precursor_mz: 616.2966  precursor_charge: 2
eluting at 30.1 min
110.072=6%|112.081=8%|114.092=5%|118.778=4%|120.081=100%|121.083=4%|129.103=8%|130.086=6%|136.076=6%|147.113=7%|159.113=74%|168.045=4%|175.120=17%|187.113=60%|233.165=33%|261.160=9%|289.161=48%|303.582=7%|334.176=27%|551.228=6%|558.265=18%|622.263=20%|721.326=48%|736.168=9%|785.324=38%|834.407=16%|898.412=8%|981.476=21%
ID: SVFLYAM[Oxidation]DNR
Match confidence: 99%
Mods: oxidation on M7
Formula: C54H82N14O17S
Theoretical neutral mass: 1230.5703 Da
Precursor error: +6.8 ppm
Protein: Sulfhydrogenase 1 subunit gamma (hydG, Q8U2E4)
Location: 137-146
Protein's organism: Pyrococcus furiosus
Measured neutral mass: 1230.579 Da
What each peak is:
120.081  imm F
159.113  a(2)
289.161  y(2)
721.326  y(6)-CH4SO
785.324  y(6)
233.165  FL-CO internal
334.176  b(3)
981.476  y(8)-CH4SO
622.263  y(5)
558.265  y(5)-CH4SO
175.120  y(1)
834.407  y(7)-CH4SO
261.160  FL internal
898.412  y(7)
136.076  imm Y
551.228  y(4)
121.083  imm F M+1

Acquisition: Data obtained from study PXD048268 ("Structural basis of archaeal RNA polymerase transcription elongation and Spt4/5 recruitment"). Organism of origin: Pyrococcus furiosus. Conditions of this sample: material: His-tag affinity eluate from cell lysate; genotype: His-tagged rpoD (RNA polymerase subunit D); treatment: pulldown bait: His-tagged RNA polymerase; time: 12 hours growth; medium: half-strength SME with yeast extract, peptone, pyruvate; setting: 95 °C, anaerobic. Digested with trypsin. Recorded on Q Exactive HF.